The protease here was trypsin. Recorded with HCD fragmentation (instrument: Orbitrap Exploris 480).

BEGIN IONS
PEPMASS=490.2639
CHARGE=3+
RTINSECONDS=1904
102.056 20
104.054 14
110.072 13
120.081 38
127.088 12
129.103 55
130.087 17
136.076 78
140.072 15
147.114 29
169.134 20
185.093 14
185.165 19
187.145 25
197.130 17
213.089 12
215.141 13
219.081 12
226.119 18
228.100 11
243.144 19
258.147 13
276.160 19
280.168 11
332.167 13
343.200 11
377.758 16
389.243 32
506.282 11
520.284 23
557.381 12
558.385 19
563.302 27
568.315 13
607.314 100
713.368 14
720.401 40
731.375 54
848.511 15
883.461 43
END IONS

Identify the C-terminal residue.
Lysine [K].

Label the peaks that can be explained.
147.114 [y1 +K]; 276.160 [y2 +E]; 389.243 [y3 +L]; 520.284 [y4 +M]; 607.314 [y5 +S]; 720.401 [y6 +L]; 883.461 [y7 +Y]; 506.282 [y8++ +K]; 563.302 [y9++ +N]; 129.103 [y1-H2O]; 130.087 [y1-NH3]; 258.147 [y2-H2O]; 213.089 [b2-H2O]; 568.315 [b5-H2O]; 731.375 [b6-H2O]; 102.056 [a1]; 187.145 [TI-CO internal]; 197.130 [TI-H2O internal]; 215.141 [TI internal]; 219.081 [SM internal]; 243.144 [NK internal]; 332.167 [LSM internal]; 104.054 [M immonium]; 136.076 [Y immonium]

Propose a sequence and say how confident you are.
ETINKYLSMLEK
How sure: 99%

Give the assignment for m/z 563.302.
m/z: 563.302 | Ion: y9++ | Description: the last 9 residues (NKYLSMLEK), charge 2+

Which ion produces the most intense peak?
Identity of m/z 607.314: y5 - the last 5 residues (SMLEK), charge 1+.